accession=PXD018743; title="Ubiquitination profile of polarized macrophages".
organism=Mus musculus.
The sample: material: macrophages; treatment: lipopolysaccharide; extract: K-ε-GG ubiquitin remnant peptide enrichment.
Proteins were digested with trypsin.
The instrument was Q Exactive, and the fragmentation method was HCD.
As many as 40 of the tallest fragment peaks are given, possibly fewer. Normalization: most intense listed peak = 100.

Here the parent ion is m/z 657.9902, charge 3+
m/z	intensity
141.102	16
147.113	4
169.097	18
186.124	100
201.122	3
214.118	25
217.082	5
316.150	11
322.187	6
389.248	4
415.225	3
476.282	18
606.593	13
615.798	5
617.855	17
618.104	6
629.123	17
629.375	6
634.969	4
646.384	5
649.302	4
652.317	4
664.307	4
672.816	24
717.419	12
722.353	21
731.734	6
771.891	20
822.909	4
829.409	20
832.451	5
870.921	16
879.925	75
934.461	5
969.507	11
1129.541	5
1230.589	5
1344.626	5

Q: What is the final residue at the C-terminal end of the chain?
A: Lysine [K].

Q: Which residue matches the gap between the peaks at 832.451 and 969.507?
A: Measured gap 137.056 versus residue mass 137.059: a match to histidine (H).

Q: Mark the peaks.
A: {"y1": 147.113, "a2": 186.124, "int(VT)": 201.122, "b2": 214.118, "int(TD)": 217.082, "int(VTD)": 316.150, "y2": 389.248, "y3": 476.282, "y10++": 615.798, "y5": 646.384, "precursor-NH3+++": 652.317, "y11-NH3++": 664.307, "y11++": 672.816, "y6": 717.419, "y12++": 722.353, "y13++": 771.891, "y14++": 829.409, "y7": 832.451, "y15-H2O++": 870.921, "y15++": 879.925, "y8": 969.507, "y9": 1129.541, "y10": 1230.589, "y11": 1344.626}

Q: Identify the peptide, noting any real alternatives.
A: NVTDVVNTC(cam)HDAGISK(gg)K (prob. 99%)

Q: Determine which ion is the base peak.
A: m/z 186.124 represents a2, namely the first 2 residues (NV), charge 1+, minus CO.